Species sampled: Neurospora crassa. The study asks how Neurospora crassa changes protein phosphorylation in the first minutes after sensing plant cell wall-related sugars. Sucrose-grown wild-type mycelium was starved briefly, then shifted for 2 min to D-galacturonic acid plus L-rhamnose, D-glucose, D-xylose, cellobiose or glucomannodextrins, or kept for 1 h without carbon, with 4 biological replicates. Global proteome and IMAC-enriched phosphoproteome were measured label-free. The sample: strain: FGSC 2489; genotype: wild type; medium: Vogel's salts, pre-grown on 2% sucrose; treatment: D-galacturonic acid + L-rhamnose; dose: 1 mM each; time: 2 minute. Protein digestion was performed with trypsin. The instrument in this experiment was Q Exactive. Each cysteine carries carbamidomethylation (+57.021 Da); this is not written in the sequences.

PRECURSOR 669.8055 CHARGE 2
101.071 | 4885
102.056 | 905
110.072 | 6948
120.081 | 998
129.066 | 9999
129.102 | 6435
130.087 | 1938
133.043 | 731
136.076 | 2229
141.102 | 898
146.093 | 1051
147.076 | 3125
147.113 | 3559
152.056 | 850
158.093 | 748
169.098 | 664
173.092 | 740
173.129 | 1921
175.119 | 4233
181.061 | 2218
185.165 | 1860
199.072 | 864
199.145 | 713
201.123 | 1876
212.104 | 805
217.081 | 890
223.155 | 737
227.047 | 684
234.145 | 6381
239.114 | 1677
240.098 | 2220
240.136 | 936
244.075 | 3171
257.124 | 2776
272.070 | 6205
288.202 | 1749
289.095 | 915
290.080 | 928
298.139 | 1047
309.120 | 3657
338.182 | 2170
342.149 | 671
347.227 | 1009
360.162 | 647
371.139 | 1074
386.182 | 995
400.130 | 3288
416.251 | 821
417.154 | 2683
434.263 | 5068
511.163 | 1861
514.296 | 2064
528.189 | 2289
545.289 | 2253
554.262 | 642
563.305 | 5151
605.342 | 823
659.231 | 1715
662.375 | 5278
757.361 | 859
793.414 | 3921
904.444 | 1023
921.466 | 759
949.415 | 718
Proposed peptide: ECQQMVESLSK (almost certain, 99%)
Elemental formula: C53H91N15O21S2
Calculated mass: 1337.5955 Da
Intensity explained: 48%
From protein: Vacuolar protein sorting-associated protein 1 (NCU04100, Q7S7H9)
Taxon: Neurospora crassa
Order taken from the database: E1-C2
Fragment matches: imm Q at 101.07, a1 at 102.06, y1-18 at 129.10, y1-17 at 130.09, imm C(cam) at 133.04, y1 at 147.11, y2 at 234.15, b2-18 at 272.07, b2 at 290.08, internal-MVE-18 at 342.15, y3 at 347.23, internal-MVE at 360.16, b3-18 at 400.13, y4-18 at 416.25, internal-CQQ at 417.15, y4 at 434.26, b4-18 at 528.19, y5-18 at 545.29, y5 at 563.31, b5-18 at 659.23, y6 at 662.38, y7 at 793.41, y8-17 at 904.44, y8 at 921.47